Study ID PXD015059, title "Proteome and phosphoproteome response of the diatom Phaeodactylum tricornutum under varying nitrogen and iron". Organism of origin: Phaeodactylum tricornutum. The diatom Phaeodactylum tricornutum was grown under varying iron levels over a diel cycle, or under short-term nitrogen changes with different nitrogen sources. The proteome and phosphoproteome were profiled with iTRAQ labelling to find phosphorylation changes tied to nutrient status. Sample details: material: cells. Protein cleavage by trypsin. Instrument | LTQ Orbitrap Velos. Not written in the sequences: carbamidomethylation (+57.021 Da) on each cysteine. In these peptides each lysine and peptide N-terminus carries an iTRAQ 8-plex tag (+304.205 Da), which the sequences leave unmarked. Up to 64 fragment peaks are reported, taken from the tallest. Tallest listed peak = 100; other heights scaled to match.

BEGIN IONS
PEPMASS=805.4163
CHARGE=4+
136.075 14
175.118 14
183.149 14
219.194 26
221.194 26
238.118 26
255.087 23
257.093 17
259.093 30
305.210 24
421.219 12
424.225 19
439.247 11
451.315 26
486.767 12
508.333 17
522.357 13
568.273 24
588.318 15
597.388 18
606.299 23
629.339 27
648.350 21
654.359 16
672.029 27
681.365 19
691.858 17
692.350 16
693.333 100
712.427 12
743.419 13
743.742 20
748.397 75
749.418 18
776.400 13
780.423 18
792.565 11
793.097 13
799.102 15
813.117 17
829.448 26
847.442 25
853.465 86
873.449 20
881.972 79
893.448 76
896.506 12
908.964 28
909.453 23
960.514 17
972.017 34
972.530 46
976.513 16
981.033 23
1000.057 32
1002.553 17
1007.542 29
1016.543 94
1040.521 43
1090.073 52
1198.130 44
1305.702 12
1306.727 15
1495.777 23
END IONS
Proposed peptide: GEPDGLVICHLPLGPTAFFSLSNAVM[Oxidation]R (99%)
Modified residues: oxidation on M26
Calculated mass: 3217.6571 Da
Share of listed intensity explained: 59%
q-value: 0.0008
Protein: Brix domain-containing protein (PTTT1_LOCUS7071, A0A8J9RZR7)
Location: 152-178
Organism: Phaeodactylum tricornutum
Residues the ladder does not order: G1-P3, D4-L6, I8-H10, P12-L13, P15-T16, S20-L21, N23-A24, V25-M26
Marked peaks:
175.118 y1
238.118 y4-NH3^2+
305.210 intact tag
421.219 y3
588.318 b3
606.299 y5
629.339 y6-CH4SO
691.858 b10^2+
693.333 y6
748.397 b11^2+
829.448 y8-CH4SO
853.465 b13^2+
873.449 b6
881.972 b14^2+
893.448 y8
972.017 b16-H2O^2+
972.530 b7
976.513 y9-CH4SO
981.033 b16^2+
1007.542 b17-H2O^2+
1016.543 b17^2+
1040.521 y9
1090.073 b18^2+
1198.130 b20-H2O^2+
1495.777 b11